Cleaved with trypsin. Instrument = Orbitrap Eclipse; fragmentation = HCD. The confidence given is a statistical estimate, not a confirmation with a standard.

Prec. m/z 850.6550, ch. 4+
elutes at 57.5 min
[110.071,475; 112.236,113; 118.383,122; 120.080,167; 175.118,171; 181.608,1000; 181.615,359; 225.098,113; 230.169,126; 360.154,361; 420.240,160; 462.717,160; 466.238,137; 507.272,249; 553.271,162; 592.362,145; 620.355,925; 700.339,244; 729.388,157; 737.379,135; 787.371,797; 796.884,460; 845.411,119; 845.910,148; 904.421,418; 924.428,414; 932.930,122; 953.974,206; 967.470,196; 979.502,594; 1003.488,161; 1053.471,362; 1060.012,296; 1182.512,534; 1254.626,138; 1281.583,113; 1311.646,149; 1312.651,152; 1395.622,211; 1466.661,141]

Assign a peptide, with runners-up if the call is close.
1. (+304.21)-DSLPFDFQGHSGPPFANVEEHSFSYGAR 99%

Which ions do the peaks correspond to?
immonium H (110.071), immonium F (120.080), y1 (175.118), HS internal (225.098), PFD internal (360.154), b1 (420.240), y8(2+) (462.717), y4 (466.238), b2 (507.272), y5 (553.271), a3 (592.362), b3 (620.355), y6 (700.339), y7 (787.371), b12(2+) (796.884), b13(2+) (845.411), b13(2+)+i (845.910), y16(2+) (904.421), y8 (924.428), y17(2+) (932.930), b15(2+) (967.470), b6 (979.502), y9 (1053.471), b17(2+) (1060.012), y10 (1182.512), b8 (1254.626), y11 (1281.583), b9 (1311.646), b9+i (1312.651), y12 (1395.622), y13 (1466.661)

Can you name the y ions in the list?
y1, y4, y5, y6, y7, y8, y9, y10, y11, y12, y13, y16 and y17.

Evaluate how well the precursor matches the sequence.
The error is -0.2 ppm, given a calculated m/z of 850.6552.

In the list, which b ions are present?
b1, b2, b3, b6, b8, b9, b12, b13, b15 and b17.

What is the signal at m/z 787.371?
Peak m/z 787.371 -> y7: the last 7 residues (SFSYGAR), charge 1+.